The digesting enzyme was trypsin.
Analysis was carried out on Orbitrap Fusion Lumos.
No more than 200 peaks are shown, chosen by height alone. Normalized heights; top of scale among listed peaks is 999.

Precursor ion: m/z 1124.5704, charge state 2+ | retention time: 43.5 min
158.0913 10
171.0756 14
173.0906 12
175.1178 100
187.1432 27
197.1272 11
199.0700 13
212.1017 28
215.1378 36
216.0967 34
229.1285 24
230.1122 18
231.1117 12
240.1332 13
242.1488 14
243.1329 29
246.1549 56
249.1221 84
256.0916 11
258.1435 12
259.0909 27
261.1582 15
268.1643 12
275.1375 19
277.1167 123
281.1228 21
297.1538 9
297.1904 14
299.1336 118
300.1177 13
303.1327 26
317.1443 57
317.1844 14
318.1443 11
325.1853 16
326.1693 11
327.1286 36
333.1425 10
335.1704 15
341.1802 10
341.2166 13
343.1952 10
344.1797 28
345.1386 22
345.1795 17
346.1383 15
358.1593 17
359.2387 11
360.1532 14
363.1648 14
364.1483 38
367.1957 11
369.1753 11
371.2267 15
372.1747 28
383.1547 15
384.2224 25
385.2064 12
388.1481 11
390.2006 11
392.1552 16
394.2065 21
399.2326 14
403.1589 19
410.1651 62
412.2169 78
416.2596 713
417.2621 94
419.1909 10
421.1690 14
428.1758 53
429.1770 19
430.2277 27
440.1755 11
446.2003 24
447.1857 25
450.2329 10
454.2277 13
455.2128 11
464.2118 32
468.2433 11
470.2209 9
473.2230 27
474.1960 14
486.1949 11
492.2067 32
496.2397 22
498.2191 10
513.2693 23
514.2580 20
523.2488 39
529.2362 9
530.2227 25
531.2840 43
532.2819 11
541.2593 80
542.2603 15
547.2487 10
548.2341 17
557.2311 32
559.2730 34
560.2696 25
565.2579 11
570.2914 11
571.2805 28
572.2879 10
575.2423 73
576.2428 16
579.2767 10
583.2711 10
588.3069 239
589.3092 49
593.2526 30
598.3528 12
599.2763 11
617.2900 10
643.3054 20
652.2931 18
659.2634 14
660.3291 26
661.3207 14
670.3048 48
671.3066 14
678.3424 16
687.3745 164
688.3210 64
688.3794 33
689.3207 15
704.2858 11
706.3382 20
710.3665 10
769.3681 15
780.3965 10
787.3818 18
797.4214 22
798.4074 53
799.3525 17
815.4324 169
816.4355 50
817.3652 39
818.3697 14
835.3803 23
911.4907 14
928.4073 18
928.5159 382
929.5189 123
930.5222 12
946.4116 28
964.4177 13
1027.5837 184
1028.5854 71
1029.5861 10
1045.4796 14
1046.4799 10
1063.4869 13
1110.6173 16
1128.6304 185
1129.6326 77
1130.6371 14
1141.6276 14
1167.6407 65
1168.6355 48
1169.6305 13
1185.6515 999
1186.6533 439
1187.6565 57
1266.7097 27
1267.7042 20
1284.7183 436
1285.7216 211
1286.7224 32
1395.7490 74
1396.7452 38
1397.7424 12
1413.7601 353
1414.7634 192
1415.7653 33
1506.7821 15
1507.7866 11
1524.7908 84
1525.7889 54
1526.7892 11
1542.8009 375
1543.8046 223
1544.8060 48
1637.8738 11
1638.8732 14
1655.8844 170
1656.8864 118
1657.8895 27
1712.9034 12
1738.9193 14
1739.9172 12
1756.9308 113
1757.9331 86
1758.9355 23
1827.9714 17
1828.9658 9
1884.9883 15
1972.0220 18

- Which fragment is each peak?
  1185.65 → y(12)
416.26 → y(4)
1186.65 → y(12)+i
1284.72 → y(13)
928.52 → y(9)
1542.80 → y(15)
1413.76 → y(14)
588.31 → y(6)
1543.80 → y(15)+i
1285.72 → y(13)+i
1414.76 → y(14)+i
1128.63 → y(11)
1027.58 → y(10)
1655.88 → y(16)
815.43 → y(8)
687.37 → y(7)
277.12 → b(2)
929.52 → y(9)+i
1656.89 → y(16)+i
1756.93 → y(17)
175.12 → y(1)
417.26 → y(4)+i
1757.93 → y(17)+i
1524.79 → y(15)-H2O
249.12 → a(2)
1129.63 → y(11)+i
1395.75 → y(14)-H2O
575.24 → b(6)-H2O
1028.59 → y(10)+i
1167.64 → y(12)-H2O
688.32 → b(7)-H2O
1187.66 → y(12)+2i
317.14 → int SGAT
246.15 → y(2)
1525.79 → y(15)-H2O+i
798.41 → y(8)-NH3
816.44 → y(8)+i
589.31 → y(6)+i
1544.81 → y(15)+2i
1168.64 → y(12)-H2O+i
531.28 → y(5)
817.37 → b(8)-H2O
364.15 → b(3)
1396.75 → y(14)-H2O+i
215.14 → int TL
216.10 → int SGA
1415.77 → y(14)+2i
688.38 → y(7)+i
464.21 → a(5)
492.21 → b(5)
1286.72 → y(13)+2i
593.25 → b(6)
243.13 → int LE
344.18 → int TLE
212.10 → int GAT-H2O
372.17 → int LEE
946.41 → b(9)-H2O
571.28 → y(6)-NH3
1657.89 → y(16)+2i
473.22 → int TLEE
187.14 → int TL-CO
1266.71 → y(13)-H2O
259.09 → int EE
229.13 → y(2)-NH3
835.38 → b(8)
1758.94 → y(17)+2i
797.42 → y(8)-H2O
345.14 → int ESGA
514.26 → y(5)-NH3
706.34 → b(7)
1267.70 → y(13)-H2O+i
403.16 → b(4)-H2O
230.11 → int GAT
1972.02 → y(20)
358.16 → int EEV
1827.97 → y(18)
1110.62 → y(11)-H2O
678.34 → a(7)
576.24 → b(6)-H2O+i
689.32 → b(7)-H2O+i
1884.99 → y(19)
371.23 → int GTVL
242.15 → int LQ
911.49 → y(9)-NH3
1738.92 → y(17)-H2O
474.20 → b(5)-H2O
1638.87 → y(16)-NH3
1045.48 → b(10)-H2O
399.23 → y(4)-NH3
818.37 → b(8)-H2O+i
1130.64 → y(11)+2i
421.17 → b(4)
1063.49 → b(10)
964.42 → b(9)
341.22 → int VLQ
1169.63 → y(12)-H2O+2i
240.13 → int VGT-H2O
1397.74 → y(14)-H2O+2i
1739.92 → y(17)-H2O+i
258.14 → int VGT
930.52 → y(9)+2i
173.09 → int AT
1526.79 → y(15)-H2O+2i
359.24 → y(3)
565.26 → a(6)
318.14 → int SGAT+i
570.29 → y(6)-H2O
197.13 → int TL-H2O
326.17 → int TLE-H2O
1637.87 → y(16)-H2O
158.09 → y(1)-NH3
1029.59 → y(10)+2i
572.29 → y(6)-NH3+i
1046.48 → b(10)-H2O+i
343.20 → int GATL
1828.97 → y(18)+i

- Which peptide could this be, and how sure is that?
  FESGATLEEVGTVLQVGDGIAR, probability 99%